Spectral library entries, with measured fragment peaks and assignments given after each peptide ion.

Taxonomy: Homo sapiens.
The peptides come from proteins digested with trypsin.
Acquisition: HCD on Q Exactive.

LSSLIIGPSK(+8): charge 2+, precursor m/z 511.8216
101.07 20
120.08 100
126.87 10
129.07 16
129.10 13
136.08 18
137.10 13
137.12 29 y1-H2O
147.11 19
155.13 14 y1
157.13 20
173.13 54 a2
186.12 29
201.12 38 b2
226.16 20
228.14 14
230.13 13
231.11 27
233.17 20
240.10 16
248.14 22
270.15 27 b3-H2O
294.15 14
327.21 13
339.21 35 y3
393.22 11
396.23 85 y4
487.24 43
502.76 26
503.29 20
509.32 63 y5
582.33 36
600.32 21
622.40 45 y6
695.42 21
747.39 26
808.49 16
822.53 50
909.55 54 y9
969.49 12
970.67 12
Certainty: 0.99